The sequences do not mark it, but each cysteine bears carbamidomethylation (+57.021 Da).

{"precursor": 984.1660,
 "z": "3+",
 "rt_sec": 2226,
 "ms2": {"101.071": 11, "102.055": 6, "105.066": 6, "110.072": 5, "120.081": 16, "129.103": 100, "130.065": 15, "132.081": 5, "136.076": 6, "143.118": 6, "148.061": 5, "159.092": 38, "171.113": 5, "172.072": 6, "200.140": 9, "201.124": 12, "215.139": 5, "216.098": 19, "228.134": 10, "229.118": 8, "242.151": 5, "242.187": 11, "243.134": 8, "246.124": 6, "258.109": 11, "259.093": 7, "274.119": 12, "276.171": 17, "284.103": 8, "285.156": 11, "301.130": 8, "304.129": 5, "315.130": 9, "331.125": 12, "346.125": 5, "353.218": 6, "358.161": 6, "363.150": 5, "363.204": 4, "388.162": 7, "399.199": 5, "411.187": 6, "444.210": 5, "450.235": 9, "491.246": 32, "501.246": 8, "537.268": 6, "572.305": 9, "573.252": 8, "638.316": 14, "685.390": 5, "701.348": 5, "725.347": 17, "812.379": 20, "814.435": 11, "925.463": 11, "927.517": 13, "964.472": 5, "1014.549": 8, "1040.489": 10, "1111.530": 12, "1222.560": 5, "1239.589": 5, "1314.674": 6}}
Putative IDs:
  LKSQDLELSWNLNGLQADLSSFKSQE (0.99)
Formula: C129H204N34O45; Share of listed intensity explained: 73%; Bonds covered: 17 of 25; Protein's organism: Homo sapiens; Precursor neutral mass: 2949.476 Da; Order not shown by the fragments: L1-K2, S3-D5, W10-N11, L12-L15, S24-Q25
Fragment matches: imm Q 101.071, imm E 102.055, imm F 120.081, internal GL-CO 143.118, y1 148.061, imm W 159.092, internal GL 171.113, internal NG 172.072, internal NL-CO 200.140, internal LS 201.124, internal LE-CO 215.139, internal SQ 216.098, internal NL 228.134, internal DL 229.118, internal LQ 242.151, b2 242.187, internal LE 243.134, y4++ 246.124, y2-H2O 258.109, y2-NH3 259.093, internal SW 274.119, internal FK 276.171, internal LNG 285.156, internal WN 301.130, internal QAD 315.130, internal SQD 331.125, y3-NH3 346.125, internal DLE 358.161, y3 363.150, internal SFK 363.204, internal SWN 388.162, internal NLNG 399.199, internal SQDL 444.210, internal SSFK 450.235, y4 491.246, internal LSWN 501.246, b5 572.305, y5 638.316, b6 685.390, y6 725.347, y7 812.379, b7 814.435, y8 925.463, b8 927.517, b9 1014.549, y9 1040.489, y10 1111.530, y11-NH3 1222.560, y11 1239.589, b11 1314.674

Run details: The sample was obtained from Homo sapiens. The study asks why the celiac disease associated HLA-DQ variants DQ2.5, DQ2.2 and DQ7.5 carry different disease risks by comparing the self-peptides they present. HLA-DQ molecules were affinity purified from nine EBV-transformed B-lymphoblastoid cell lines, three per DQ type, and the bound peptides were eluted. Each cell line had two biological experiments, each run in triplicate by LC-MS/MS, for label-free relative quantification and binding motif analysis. Experimental condition: strain: EBV-transformed B-lymphoblastoid cell line; material: cells; medium: RPMI with 10% fetal calf serum; extract: HLA-DQ bound peptides, anti-DQ affinity purification and acid elution; method: nano-LC C18, Q Exactive data-dependent acquisition, positive mode. Fragmentation mode: HCD.